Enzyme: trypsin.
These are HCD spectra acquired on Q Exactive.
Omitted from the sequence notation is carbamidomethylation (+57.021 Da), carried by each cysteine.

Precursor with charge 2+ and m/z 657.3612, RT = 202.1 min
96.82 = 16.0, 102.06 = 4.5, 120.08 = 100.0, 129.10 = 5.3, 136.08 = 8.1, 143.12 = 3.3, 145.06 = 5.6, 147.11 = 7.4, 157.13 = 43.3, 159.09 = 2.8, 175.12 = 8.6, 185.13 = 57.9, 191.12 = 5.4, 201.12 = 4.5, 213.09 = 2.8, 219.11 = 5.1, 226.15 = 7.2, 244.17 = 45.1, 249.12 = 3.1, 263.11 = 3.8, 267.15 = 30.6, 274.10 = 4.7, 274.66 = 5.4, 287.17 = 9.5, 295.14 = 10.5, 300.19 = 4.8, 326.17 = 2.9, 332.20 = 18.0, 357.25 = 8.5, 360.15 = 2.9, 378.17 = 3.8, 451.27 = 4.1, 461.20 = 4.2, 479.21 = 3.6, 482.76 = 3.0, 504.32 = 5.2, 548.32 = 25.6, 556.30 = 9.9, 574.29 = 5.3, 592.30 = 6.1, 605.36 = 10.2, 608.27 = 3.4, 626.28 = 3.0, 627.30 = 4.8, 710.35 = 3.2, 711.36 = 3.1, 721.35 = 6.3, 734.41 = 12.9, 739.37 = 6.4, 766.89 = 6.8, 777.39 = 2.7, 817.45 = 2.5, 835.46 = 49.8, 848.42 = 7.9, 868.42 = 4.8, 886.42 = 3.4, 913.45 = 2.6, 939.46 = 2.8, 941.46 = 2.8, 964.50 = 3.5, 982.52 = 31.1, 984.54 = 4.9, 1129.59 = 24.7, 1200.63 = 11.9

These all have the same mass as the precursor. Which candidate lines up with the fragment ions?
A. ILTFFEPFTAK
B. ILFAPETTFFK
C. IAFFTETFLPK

Choice C, IAFFTETFLPK. How many b and y ions does each candidate match? 2 for A, 2 for B and 12 for C.

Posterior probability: 0.99
Assignments: 120.08 imm(F), 185.13 b2, 835.46 y7, 244.17 y2, 157.13 a2, 982.52 y8, 267.15 internal-FF-CO, 1129.59 y9, 332.20 b3, 734.41 y6, 1200.63 y10, 295.14 internal-FF, 605.36 y5, 556.30 y9-H2O(2+), 357.25 y3, 147.11 y1, 226.15 y2-H2O, 592.30 y10-NH3(2+), 191.12 internal-AF-CO, 129.10 y1-H2O, 504.32 y4, 219.11 internal-AF, 102.06 imm(E), 479.21 internal-FTET, 249.12 internal-FT, 482.76 y8-H2O(2+), 939.46 b8-H2O, 817.45 y7-H2O